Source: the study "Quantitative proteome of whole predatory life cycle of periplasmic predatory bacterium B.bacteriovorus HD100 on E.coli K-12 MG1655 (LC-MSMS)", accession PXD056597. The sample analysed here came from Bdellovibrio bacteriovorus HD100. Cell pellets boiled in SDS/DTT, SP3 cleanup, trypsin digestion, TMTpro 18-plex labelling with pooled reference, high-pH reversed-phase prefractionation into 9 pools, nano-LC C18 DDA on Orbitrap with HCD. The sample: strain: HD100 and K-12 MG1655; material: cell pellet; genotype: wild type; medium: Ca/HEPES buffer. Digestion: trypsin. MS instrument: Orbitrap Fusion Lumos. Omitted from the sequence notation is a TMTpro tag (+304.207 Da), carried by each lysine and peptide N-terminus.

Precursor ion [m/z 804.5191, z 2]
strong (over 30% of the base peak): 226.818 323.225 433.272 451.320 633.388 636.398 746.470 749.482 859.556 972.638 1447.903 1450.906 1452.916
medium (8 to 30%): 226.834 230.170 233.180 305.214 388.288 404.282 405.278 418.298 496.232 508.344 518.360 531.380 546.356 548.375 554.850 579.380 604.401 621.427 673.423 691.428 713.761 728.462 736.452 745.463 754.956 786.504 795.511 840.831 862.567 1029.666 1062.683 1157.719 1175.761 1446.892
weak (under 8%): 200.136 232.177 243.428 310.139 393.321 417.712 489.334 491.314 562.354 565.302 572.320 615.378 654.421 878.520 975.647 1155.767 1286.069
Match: QISILLGQK [firm, 99%]
Modified residues: only the fixed ones
Molecular formula: C61[13C]14H132N14[15N]4O19
Matched intensity: 48%
Cleavages seen: 8 of 8
Source protein: ABC-type daunorubicin resistance ATP-binding protein (drrA, Q6MHF8)
Residues: 99-107
Taxon: Bdellovibrio bacteriovorus
Measured neutral mass: 1607.024 Da
Stretches of unproven order: none
Identified fragments:
305.214 → cleaved tag
405.278 → a1
433.272 → b1
451.320 → y1
518.360 → a2
546.356 → b2
562.354 → y2-NH3
579.380 → y2
615.378 → b3-H2O
633.388 → b3
636.398 → y3
728.462 → b4-H2O
746.470 → b4
749.482 → y4
795.511 → p-H2O^2
859.556 → b5
862.567 → y5
972.638 → b6
975.647 → y6
1029.666 → b7
1062.683 → y7
1157.719 → b8
1175.761 → y8